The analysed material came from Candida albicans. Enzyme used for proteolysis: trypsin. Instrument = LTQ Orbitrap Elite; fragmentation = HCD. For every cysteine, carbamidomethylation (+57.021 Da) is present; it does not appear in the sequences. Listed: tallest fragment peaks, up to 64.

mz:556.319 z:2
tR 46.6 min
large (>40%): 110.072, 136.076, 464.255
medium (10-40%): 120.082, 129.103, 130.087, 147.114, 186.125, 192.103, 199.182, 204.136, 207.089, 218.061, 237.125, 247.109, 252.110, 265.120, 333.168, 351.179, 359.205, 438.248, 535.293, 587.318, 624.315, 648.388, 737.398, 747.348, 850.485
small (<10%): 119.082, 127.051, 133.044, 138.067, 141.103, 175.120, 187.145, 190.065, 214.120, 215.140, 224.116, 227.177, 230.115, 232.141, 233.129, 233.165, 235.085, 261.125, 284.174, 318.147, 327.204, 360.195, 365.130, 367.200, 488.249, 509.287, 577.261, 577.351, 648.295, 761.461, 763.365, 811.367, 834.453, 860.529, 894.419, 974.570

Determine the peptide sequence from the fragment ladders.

The 2+ precursor at m/z 556.319 corresponds to a neutral mass of 1110.623 Da.

For the y series, read from the C-terminus and start from water plus a proton (19.018):
y1 147.114: +128.096 = K
y2 204.136: +57.022 = G
y3 367.200: +163.064 = Y
y5 535.293: +168.093 = maybe A + P; order not shown
y7 761.461: +226.168 = tentatively L/I + L/I
y8 860.529: +99.068 = V
y9 974.570: +114.041 = N
The last y ion falls 137.06 short of MH+, which corresponds to H

Stepping through the b ions from the N-terminus, beginning from a proton (1.007):
b2 252.110: +251.103 = maybe H + N; order not shown
b3 351.179: +99.069 = V
b5 577.351: +226.172 = tentatively L/I + L/I
b6 648.388: +71.037 = A

The complement of y 367.200 lies 97.05 from b 648.388: P

These singly charged ions give only part of the sequence: HNV[gap 226.172]APYGK.

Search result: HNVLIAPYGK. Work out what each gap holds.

226.172 = LI (calculated 226.168)
Its calculated mass is 1110.619 Da, and the precursor gives 1110.623.

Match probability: 99%
Ion assignments: 110.072 Imm-H, 129.103 y1-H2O, 130.087 y1-NH3, 136.076 Imm-Y, 147.114 y1, 186.125 y2-H2O, 199.182 int. LI-CO, 204.136 y2, 214.120 int. NV, 224.116 a2, 227.177 int. LI, 233.129 int. PY-CO, 235.085 b2-NH3, 252.110 b2, 261.125 int. PY, 318.147 int. PYG, 327.204 int. NVL, 333.168 b3-H2O, 351.179 b3, 367.200 y3, 535.293 y5, 577.351 b5, 648.388 b6, 761.461 y7, 860.529 y8, 974.570 y9